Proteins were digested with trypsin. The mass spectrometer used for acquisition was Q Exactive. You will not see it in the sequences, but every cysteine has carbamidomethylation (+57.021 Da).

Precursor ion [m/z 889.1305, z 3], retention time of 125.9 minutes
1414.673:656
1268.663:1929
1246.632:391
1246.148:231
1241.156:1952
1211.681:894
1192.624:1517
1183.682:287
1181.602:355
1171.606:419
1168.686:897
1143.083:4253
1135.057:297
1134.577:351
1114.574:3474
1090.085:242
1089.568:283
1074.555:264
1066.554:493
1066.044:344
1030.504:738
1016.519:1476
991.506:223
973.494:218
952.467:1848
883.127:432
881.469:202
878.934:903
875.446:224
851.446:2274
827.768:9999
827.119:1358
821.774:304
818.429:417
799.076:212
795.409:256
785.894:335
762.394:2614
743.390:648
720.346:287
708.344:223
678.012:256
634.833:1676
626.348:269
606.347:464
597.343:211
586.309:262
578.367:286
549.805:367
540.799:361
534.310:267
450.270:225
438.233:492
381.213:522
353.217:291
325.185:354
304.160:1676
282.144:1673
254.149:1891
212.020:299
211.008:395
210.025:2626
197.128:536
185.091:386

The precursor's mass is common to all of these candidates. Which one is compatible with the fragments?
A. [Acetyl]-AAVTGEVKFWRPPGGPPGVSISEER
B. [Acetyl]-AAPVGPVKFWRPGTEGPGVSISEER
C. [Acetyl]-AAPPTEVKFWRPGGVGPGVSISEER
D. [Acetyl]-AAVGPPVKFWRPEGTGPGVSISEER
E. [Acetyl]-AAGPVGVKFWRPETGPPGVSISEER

B
Matched ions (b and y): 7 for A, 22 for B, 12 for C, 18 for D and 11 for E.

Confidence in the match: 0.99
Peak assignments: 185.091 b2+, 197.128 int. PV, 254.149 a3+, 282.144 b3+, 304.160 y2+, 325.185 int. APVG, 353.217 a4+, 381.213 b4+, 438.233 b5+, 450.270 int. PVGPV, 578.367 int. PVGPVK, 626.348 b11++, 720.346 y6+, 785.894 y15++, 795.409 y22+++, 818.429 b15++, 827.768 y23+++, 851.446 y24+++, 878.934 y16++, 883.127 precursor-H2O+++, 952.467 y17++, 973.494 y9+, 1016.519 y18++, 1030.504 y10+, 1066.044 y19++, 1066.554 y19++ M+1, 1114.574 y20++, 1134.577 y21-NH3++, 1143.083 y21++, 1181.602 b23++, 1192.624 y22++, 1241.156 y23++, 1246.148 b24++, 1414.673 y14+